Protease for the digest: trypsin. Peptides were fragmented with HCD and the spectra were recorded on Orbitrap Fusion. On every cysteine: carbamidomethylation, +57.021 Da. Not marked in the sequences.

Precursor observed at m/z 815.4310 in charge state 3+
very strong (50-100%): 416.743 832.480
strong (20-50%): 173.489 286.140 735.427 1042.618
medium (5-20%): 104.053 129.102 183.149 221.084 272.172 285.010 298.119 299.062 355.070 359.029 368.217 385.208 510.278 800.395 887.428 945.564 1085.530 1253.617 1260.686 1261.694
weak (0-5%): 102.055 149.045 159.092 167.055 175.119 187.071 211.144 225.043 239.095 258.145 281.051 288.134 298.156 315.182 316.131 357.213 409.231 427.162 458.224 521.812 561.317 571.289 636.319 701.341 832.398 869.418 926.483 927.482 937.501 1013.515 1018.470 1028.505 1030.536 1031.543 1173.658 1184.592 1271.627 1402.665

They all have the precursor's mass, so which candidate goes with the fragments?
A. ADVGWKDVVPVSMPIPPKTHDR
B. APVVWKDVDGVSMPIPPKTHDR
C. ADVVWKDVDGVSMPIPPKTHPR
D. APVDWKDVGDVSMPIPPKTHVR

C, which is ADVVWKDVDGVSMPIPPKTHPR. Matched b and y ions stand at 3 for A, 1 for B, 25 for C and 2 for D.

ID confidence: 0.99
Interpreted peaks: 104.053: M immonium; 159.092: W immonium; 175.119: y1; 183.149: internal PI-CO; 187.071: b2; 211.144: internal PI; 258.145: a3; 272.172: y2; 286.140: b3; 315.182: internal WK; 316.131: internal SMP; 357.213: a4; 368.217: y6++; 385.208: b4; 409.231: y3; 416.743: y7++; 458.224: internal KDVD; 510.278: y4; 521.812: y9++; 561.317: internal PPKTH; 571.289: b5; 636.319: b12++; 735.427: y6; 832.480: y7; 937.501: y17++; 945.564: y8; 1028.505: b9; 1030.536: y18++; 1042.618: y9; 1085.530: b10; 1173.658: y10; 1184.592: b11; 1253.617: b12-H2O; 1260.686: y11; 1261.694: y11 13C; 1271.627: b12; 1402.665: b13